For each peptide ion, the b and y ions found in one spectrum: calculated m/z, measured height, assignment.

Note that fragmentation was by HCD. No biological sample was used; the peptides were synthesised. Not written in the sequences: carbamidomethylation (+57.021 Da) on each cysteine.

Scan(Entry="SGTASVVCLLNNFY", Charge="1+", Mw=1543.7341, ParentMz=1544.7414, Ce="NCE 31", MZ=[1102.5562, 875.4291, 762.3451, 602.3144, 503.2460, 404.1776, 317.1456], h=[45, 57, 84, 100, 88, 45, 59], annotation=["b11", "b9", "b8", "b7", "b6", "b5", "b4"])

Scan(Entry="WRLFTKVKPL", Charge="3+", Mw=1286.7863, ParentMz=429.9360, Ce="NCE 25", MZ=[704.3879, 603.3401, 584.4130, 530.3267, 456.3181, 229.1547, 132.1019], h=[40, 40, 20, 60, 40, 100, 40], annotation=["b5", "b4", "y5", "b8++", "y4", "y2", "y1"])

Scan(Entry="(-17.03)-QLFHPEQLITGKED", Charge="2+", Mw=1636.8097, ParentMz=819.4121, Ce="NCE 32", MZ=[1375.7368, 1247.6418, 1190.6205, 1129.5735, 1089.5728, 1032.5208, 976.4887, 903.4782, 863.4046, 775.4196, 752.8934, 735.3461, 707.3541, 662.3356, 633.8199, 606.3035, 595.8138, 549.2515, 509.2507, 448.2038, 432.2060, 391.1823, 388.2134, 372.1918, 263.0874, 134.0448], h=[4, 19, 17, 54, 65, 5, 85, 5, 58, 6, 33, 21, 5, 12, 10, 5, 8, 47, 100, 36, 5, 29, 2, 4, 4, 2], annotation=["b12", "b11", "b10", "y10", "b9", "y9", "b8", "y8", "b7", "y7", "b13++", "b6", "y12++", "y6", "y11++", "b5", "b10++", "y5", "b4", "y4", "b7++", "y3", "y7++", "b3", "y2", "y1"])

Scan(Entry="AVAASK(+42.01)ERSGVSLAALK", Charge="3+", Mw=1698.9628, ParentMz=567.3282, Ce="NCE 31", MZ=[814.9702, 765.4359, 729.9174, 694.3988, 685.3754, 650.8828, 602.3872, 565.8300, 402.2711, 331.2340, 260.1969, 242.1499, 171.1128, 147.1128], h=[1, 100, 27, 23, 1, 4, 2, 3, 2, 2, 3, 6, 16, 3], annotation=["y16++", "y15++", "y14++", "y13++", "b14++", "y12++", "y6", "y11++", "y4", "y3", "y2", "b3", "b2", "y1"])

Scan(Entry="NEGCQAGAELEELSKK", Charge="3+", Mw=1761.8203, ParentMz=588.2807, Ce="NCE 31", MZ=[1302.6899, 1174.6313, 1103.5942, 1046.5729, 975.5357, 917.3418, 846.4931, 824.8960, 760.3747, 733.4091, 731.8640, 717.2621, 651.8486, 604.3665, 589.2035, 587.8193, 552.3008, 523.7900, 488.2715, 475.3239, 461.1449, 423.7502, 367.2082, 362.2398, 301.1143, 275.2078, 244.0928, 147.1128], h=[5, 22, 43, 10, 24, 4, 34, 8, 100, 36, 25, 4, 21, 21, 5, 54, 33, 7, 7, 19, 2, 8, 1, 25, 9, 7, 48, 15], annotation=["y12", "y11", "y10", "y9", "y8", "b9", "y7", "y15++", "y14++", "y6", "y13++", "b7", "y12++", "y5", "b5", "y11++", "y10++", "y9++", "y8++", "y4", "b4", "y7++", "y6++", "y3", "b3", "y2", "b2", "y1"])

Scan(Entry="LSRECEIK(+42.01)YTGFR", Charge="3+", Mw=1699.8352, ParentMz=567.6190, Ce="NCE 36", MZ=[1058.5299, 926.5094, 888.4244, 813.4254, 794.3828, 775.3403, 750.8668, 646.2977, 643.3198, 486.2671, 480.2565, 407.2163, 388.1738, 379.2088, 357.2245, 323.6525, 322.1874, 175.1190], h=[10, 6, 19, 59, 13, 66, 2, 9, 100, 4, 51, 1, 3, 21, 4, 1, 3, 13], annotation=["b8", "y7", "b7", "y6", "y12++", "b6", "y11++", "b5", "y5", "b4", "y4", "y6++", "b6++", "y3", "b3", "b5++", "y2", "y1"])